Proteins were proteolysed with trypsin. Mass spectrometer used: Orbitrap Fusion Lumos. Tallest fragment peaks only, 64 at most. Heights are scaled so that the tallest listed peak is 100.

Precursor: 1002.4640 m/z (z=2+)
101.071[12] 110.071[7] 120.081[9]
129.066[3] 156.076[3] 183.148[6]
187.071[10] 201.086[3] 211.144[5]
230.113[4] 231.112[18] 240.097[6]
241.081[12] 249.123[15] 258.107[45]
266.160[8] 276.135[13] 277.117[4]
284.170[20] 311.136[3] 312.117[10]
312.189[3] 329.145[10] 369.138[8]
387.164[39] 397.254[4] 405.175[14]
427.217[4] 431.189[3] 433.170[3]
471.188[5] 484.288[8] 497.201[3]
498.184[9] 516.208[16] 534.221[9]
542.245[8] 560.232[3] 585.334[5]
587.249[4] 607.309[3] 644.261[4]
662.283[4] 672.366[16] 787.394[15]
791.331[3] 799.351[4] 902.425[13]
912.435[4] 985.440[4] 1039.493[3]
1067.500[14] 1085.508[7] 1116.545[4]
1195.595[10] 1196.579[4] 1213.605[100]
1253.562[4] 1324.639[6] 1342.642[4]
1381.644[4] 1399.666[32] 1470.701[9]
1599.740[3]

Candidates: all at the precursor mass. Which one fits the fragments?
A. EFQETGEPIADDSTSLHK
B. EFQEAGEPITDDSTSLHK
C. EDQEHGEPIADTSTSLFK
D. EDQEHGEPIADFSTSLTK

Answer: B
Per candidate, the matched b and y ions number 12 for A, 18 for B, 0 for C and 0 for D.

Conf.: very high
What each peak is: y11 at 1213.605, int. QE at 258.107, b3-18 at 387.164, y13 at 1399.666, y2 at 284.170, y6 at 672.366, b4-18 at 516.208, a2 at 249.123, y7 at 787.394, b3 at 405.175, int. FQ at 276.135, y8 at 902.425, Imm-Q at 101.071, int. QEA at 329.145, int. GE at 187.071, y11-18 at 1195.595, b4 at 534.221, y14 at 1470.701, Imm-F at 120.081, y4 at 484.288, y2-18 at 266.160, int. PITDD at 542.245, Imm-H at 110.071, int. QE-18 at 240.097, y12-18 at 1324.639, int. PI-28 at 183.148, y5 at 585.334, int. PI at 211.144, y10 at 1116.545, int. PITD at 427.217, y11-17 at 1196.579, int. QE-28 at 230.113, y3 at 397.254, y13-18 at 1381.644, b2 at 277.117, y12 at 1342.642, b5-18 at 587.249, b6-18 at 644.261, b6 at 662.283, int. EA at 201.086, y15 at 1599.740, int. QEA-18 at 311.136, int. PIT at 312.189, y11^2+ at 607.309, int. AG at 129.066